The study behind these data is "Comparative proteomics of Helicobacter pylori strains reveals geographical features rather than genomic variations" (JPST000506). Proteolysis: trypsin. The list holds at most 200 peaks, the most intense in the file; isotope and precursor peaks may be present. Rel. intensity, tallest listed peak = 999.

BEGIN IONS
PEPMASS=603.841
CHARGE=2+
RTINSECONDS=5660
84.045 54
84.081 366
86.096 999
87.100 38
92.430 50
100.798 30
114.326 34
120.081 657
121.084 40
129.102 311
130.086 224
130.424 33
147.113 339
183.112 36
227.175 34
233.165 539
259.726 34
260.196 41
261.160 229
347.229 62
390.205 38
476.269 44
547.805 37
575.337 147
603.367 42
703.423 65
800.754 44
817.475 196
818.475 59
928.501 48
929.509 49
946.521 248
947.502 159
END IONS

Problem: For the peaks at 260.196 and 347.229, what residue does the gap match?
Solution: Gap: 87.033 | Match: serine (S) | Residue mass: 87.032

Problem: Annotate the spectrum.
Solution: 84.045 = imm. E-H2O, 84.081 = imm. K-NH3, 86.096 = imm. L/I, 87.100 = imm. L/I isotope, 120.081 = imm. F, 121.084 = imm. F isotope, 129.102 = y1-H2O, 130.086 = y1-NH3, 147.113 = y1, 233.165 = a2, 260.196 = y2, 261.160 = b2, 347.229 = y3, 390.205 = b3, 476.269 = y4, 575.337 = y5, 703.423 = y6, 817.475 = y7, 818.475 = y7 isotope, 928.501 = y8-H2O, 929.509 = y8-NH3, 946.521 = y8, 947.502 = b8

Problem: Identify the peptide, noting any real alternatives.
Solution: LFENKVESLK - 0.99

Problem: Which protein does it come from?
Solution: Sec-independent protein translocase protein TatB (tatB, O25700, Helicobacter pylori), residues 69 to 78.